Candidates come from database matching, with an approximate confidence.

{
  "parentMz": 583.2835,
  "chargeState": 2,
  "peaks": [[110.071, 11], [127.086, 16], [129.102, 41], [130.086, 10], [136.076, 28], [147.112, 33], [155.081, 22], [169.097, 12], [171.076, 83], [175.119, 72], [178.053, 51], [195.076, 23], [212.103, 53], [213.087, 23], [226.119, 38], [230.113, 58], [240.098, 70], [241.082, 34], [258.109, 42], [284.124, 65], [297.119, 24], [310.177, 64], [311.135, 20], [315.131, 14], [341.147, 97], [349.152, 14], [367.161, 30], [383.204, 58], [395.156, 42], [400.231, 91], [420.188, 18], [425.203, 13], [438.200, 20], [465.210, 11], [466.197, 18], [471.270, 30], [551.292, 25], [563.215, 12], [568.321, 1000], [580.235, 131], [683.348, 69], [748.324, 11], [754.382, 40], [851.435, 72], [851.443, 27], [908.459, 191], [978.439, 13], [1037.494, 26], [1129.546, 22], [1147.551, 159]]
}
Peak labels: y1 at 175.12, y3 at 400.23, y4 at 471.27, y5 at 568.32, y6 at 683.35, y7 at 754.38, y8 at 851.44, y9 at 908.46, y10 at 1037.49, b2 at 258.11, b3 at 315.13, y3-NH3 at 383.20, y5-NH3 at 551.29, b2-H2O at 240.10, b2-NH3 at 241.08, b3-H2O at 297.12, b4-NH3 at 395.16, b5-H2O at 465.21, b5-NH3 at 466.20, b6-H2O at 580.24, b8-H2O at 748.32, a2 at 230.11, GP-CO internal at 127.09, GP internal at 155.08, PA internal at 169.10, DP internal at 213.09, PQ internal at 226.12, EGP internal at 284.12, GPAD internal at 341.15
Suggested sequence: QEGPADPAPQR (confidence 99%)
Molecular formula: C48H76N16O18
Theoretical neutral mass: 1164.5523 Da
Mass error: +0.1 ppm
Organism: Mus musculus
Observed mass: 1164.552 Da

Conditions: Sample species: Mus musculus. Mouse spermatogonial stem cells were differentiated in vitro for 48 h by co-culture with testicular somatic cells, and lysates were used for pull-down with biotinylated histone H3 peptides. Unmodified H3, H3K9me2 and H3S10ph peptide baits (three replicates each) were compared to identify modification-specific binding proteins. The sample was digested using trypsin. Tandem mass spectra were obtained on Orbitrap Fusion Lumos. Fragments with a clear isotope pattern were recalculated as singly charged ions.